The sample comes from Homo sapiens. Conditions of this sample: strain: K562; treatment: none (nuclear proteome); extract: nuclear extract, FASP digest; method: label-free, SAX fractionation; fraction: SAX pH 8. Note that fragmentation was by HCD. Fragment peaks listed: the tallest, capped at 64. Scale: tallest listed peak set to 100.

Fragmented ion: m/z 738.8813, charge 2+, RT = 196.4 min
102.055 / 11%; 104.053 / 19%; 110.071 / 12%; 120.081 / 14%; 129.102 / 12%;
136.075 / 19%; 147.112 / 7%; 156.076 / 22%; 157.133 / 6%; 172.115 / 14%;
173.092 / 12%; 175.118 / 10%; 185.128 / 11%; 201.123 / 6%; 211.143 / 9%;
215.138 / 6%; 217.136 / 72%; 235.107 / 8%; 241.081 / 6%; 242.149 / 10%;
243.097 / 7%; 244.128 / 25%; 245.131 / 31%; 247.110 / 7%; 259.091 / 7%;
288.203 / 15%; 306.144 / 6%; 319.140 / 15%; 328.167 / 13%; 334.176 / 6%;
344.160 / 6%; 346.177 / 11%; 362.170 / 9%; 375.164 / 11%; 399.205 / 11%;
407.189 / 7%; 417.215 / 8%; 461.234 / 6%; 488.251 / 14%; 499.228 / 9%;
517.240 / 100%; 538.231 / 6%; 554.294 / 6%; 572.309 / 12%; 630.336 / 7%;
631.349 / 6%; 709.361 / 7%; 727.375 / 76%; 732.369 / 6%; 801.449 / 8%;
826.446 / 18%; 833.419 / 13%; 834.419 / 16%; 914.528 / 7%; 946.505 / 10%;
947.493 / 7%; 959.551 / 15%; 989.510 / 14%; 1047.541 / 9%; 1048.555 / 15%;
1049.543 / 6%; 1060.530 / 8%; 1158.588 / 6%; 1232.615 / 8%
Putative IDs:
* MITAAYVPLPTYH: 0.99
Mods: none; Precursor mass error: -0.2 ppm; Share of listed intensity explained: 68%; Protein: RNA-binding protein 39 (RBM39, Q14498); Protein positions: 500-512; Order taken from the database: M1-I2, P10-T11
Assigned peaks: 104.053 = immonium M | 110.071 = immonium H | 136.075 = immonium Y | 156.076 = y1+ | 173.092 = internal TA | 211.143 = internal PL | 215.138 = internal IT | 217.136 = a2+ | 235.107 = internal AY | 244.128 = internal TAA | 245.131 = b2+ | 306.144 = internal AAY | 319.140 = y2+ | 328.167 = b3-H2O+ | 334.176 = internal AYV | 344.160 = internal PTY-H2O | 346.177 = b3+ | 362.170 = internal PTY | 399.205 = b4-H2O+ | 407.189 = internal TAAY | 417.215 = b4+ | 488.251 = b5+ | 499.228 = y4-H2O+ | 517.240 = y4+ | 572.309 = internal PLPTY | 630.336 = y5+ | 709.361 = y6-H2O+ | 727.375 = y6+ | 732.369 = b7-H2O+ | 826.446 = y7+ | 989.510 = y8+ | 1060.530 = y9+ | 1232.615 = y11+